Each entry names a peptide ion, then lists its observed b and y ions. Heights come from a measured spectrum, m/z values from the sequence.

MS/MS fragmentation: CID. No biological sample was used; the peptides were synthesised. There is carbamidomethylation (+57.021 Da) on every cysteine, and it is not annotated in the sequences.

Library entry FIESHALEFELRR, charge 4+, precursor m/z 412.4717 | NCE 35
222.656(0.11) (y3²⁺), 261.160(0.09) (b2), 307.650(0.03) (b5²⁺), 343.169(0.01) (b6²⁺), 360.711(0.03) (y5²⁺), 390.202(0.03) (b3), 390.884(0.08) (y9³⁺), 419.895(0.09) (y10³⁺),
425.233(0.04) (y6²⁺), 462.909(1.00) (y11³⁺), 464.232(0.01) (b8²⁺), 481.775(0.06) (y7²⁺), 500.604(0.47) (y12³⁺), 517.293(0.13) (y8²⁺), 585.823(0.03) (y9²⁺), 602.288(0.01) (b10²⁺),
629.339(0.04) (y10²⁺)

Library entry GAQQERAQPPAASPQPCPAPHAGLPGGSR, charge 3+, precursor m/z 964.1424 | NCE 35
376.194(0.02) (y4), 426.228(0.06) (y9²⁺), 473.247(0.46) (y5), 474.754(0.17) (y10²⁺), 483.741(0.02) (b9²⁺), 532.268(0.01) (b10²⁺), 558.799(0.24) (y12²⁺), 567.786(0.05) (b11²⁺),
586.331(0.03) (y6), 603.305(0.05) (b12²⁺), 638.814(0.03) (y13²⁺), 643.352(0.25) (y7), 646.821(0.08) (b13²⁺), 670.327(0.04) (b6), 687.341(0.86) (y14²⁺), 695.347(0.02) (b14²⁺),
714.389(0.23) (y8), 741.364(0.08) (b7), 751.370(0.03) (y15²⁺), 759.376(0.18) (b15²⁺), 799.896(0.55) (y16²⁺), 807.903(0.02) (b16²⁺), 843.412(0.29) (y17²⁺), 851.448(0.04) (y9),
869.422(1.00) (b8), 878.931(0.06) (y18²⁺), 887.918(0.08) (b17²⁺), 936.445(0.02) (b18²⁺), 948.501(0.39) (y10), 1011.502(0.86) (y21²⁺), 1019.538(0.04) (y11), 1020.489(0.03) (b20²⁺),
1075.532(0.04) (y22²⁺), 1089.019(0.19) (b21²⁺), 1111.050(0.04) (y23²⁺), 1116.591(0.48) (y12), 1124.537(0.17) (b22²⁺), 1134.565(0.12) (b11), 1153.048(0.08) (b23²⁺), 1189.101(0.03) (y24²⁺),
1205.602(0.22) (b12), 1253.622(0.02) (y25²⁺), 1258.117(0.04) (b25²⁺), 1276.621(0.08) (y13), 1292.634(0.44) (b13), 1358.654(0.02) (b28²⁺), 1373.674(0.46) (y14), 1501.733(0.03) (y15),
1517.745(0.25) (b15), 1598.786(0.09) (y16), 1685.818(0.02) (y17), 1774.829(0.02) (b17), 1942.919(0.02) (b19)

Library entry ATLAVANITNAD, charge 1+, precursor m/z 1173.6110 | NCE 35
527.319(0.02) (b6), 641.362(0.03) (b7), 647.299(0.04) (y6), 718.337(0.05) (y7), 754.446(0.21) (b8), 817.405(0.04) (y8), 855.493(0.09) (b9), 888.442(0.03) (y9),
969.536(0.14) (b10), 1001.526(0.02) (y10), 1040.573(1.00) (b11)

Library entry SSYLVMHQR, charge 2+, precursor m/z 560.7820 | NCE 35
175.119(0.05) (y1), 286.142(0.05) (y4²⁺), 303.178(0.26) (y2), 335.676(0.03) (y5²⁺), 338.135(0.27) (b3), 392.218(0.17) (y6²⁺), 440.236(0.52) (y3), 451.219(0.28) (b4),
473.750(0.56) (y7²⁺), 517.266(0.13) (y8²⁺), 550.287(0.19) (b5), 571.277(1.00) (y4), 670.345(0.89) (y5), 681.328(0.06) (b6), 783.429(0.35) (y6), 818.387(0.21) (b7),
946.493(0.17) (y7)

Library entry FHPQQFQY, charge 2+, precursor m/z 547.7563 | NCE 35
182.081(0.23) (y1), 285.135(0.16) (b2), 310.140(0.09) (y2), 319.656(0.01) (b5²⁺), 382.187(0.01) (b3), 393.190(0.14) (b6²⁺), 457.208(1.00) (y3), 510.246(0.08) (b4),
585.267(0.03) (y4), 638.305(0.29) (b5), 785.373(0.25) (b6), 810.378(0.16) (y6), 913.432(0.56) (b7)

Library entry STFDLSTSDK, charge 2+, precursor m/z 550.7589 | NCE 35
189.087(0.17) (b2), 262.140(0.02) (y2), 336.155(0.01) (b3), 349.172(0.05) (y3), 450.219(0.10) (y4), 451.182(0.12) (b4), 456.719(0.27) (y8²⁺), 507.243(0.02) (y9²⁺),
537.251(0.34) (y5), 564.266(0.12) (b5), 650.336(0.16) (y6), 651.298(0.09) (b6), 752.346(0.01) (b7), 765.362(0.33) (y7), 839.378(0.01) (b8), 912.431(1.00) (y8),
954.405(0.03) (b9)

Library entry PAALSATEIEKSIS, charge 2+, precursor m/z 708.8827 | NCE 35
219.134(0.03) (y2), 240.134(0.13) (b3), 353.218(0.13) (b4), 434.261(0.15) (y4), 440.250(0.11) (b5), 511.287(0.08) (b6), 556.303(0.19) (b11²⁺), 563.304(0.19) (y5),
599.819(1.00) (b12²⁺), 612.335(0.16) (b7), 624.838(0.10) (y12²⁺), 656.361(0.61) (b13²⁺), 660.356(0.03) (y13²⁺), 676.388(0.16) (y6), 741.378(0.21) (b8), 805.430(0.10) (y7),
854.462(0.26) (b9), 906.478(0.23) (y8), 977.515(0.18) (y9), 983.504(0.32) (b10), 1064.547(0.26) (y10), 1111.599(0.19) (b11), 1177.631(0.06) (y11), 1198.631(0.29) (b12),
1248.668(0.08) (y12)

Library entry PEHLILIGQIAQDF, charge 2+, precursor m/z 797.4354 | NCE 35
281.113(0.02) (y2), 364.162(0.05) (b3), 409.172(0.10) (y3), 477.246(0.15) (b4), 480.209(0.13) (y4), 501.293(0.03) (b9²⁺), 557.835(0.05) (b10²⁺), 590.330(0.50) (b5),
593.293(0.13) (y5), 657.382(0.14) (b12²⁺), 684.388(0.08) (y12²⁺), 703.414(0.66) (b6), 714.896(0.42) (b13²⁺), 721.352(0.04) (y6), 748.909(0.03) (y13²⁺), 778.373(0.61) (y7),
816.498(1.00) (b7), 873.519(0.09) (b8), 891.457(0.31) (y8), 1001.578(0.26) (b9), 1004.541(0.49) (y9), 1114.662(0.41) (b10), 1117.625(0.07) (y10), 1185.699(0.26) (b11),
1230.709(0.02) (y11), 1313.758(0.04) (b12)

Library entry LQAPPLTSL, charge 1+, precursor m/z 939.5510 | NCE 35
530.318(0.04) (y5), 620.377(0.10) (b6), 627.371(1.00) (y6), 698.408(0.38) (y7), 721.424(0.39) (b7), 808.456(0.13) (b8)

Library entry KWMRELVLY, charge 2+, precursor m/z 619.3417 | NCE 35
182.081(0.03) (y1), 295.165(0.16) (y2), 422.729(0.04) (b6²⁺), 472.263(0.32) (b7²⁺), 528.805(1.00) (b8²⁺), 555.294(0.04) (y8²⁺), 602.323(0.04) (b4), 731.366(0.03) (b5),
792.461(0.01) (y6), 844.450(0.08) (b6), 923.502(0.11) (y7), 943.518(0.33) (b7), 1056.602(0.05) (b8), 1109.581(0.27) (y8)

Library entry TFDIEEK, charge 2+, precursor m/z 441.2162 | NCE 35
249.123(0.23) (b2), 276.155(0.04) (y2), 364.150(0.06) (b3), 390.692(0.03) (y6²⁺), 405.198(0.03) (y3), 477.234(0.01) (b4), 518.282(0.07) (y4), 606.277(0.03) (b5),
633.309(1.00) (y5), 780.377(0.05) (y6)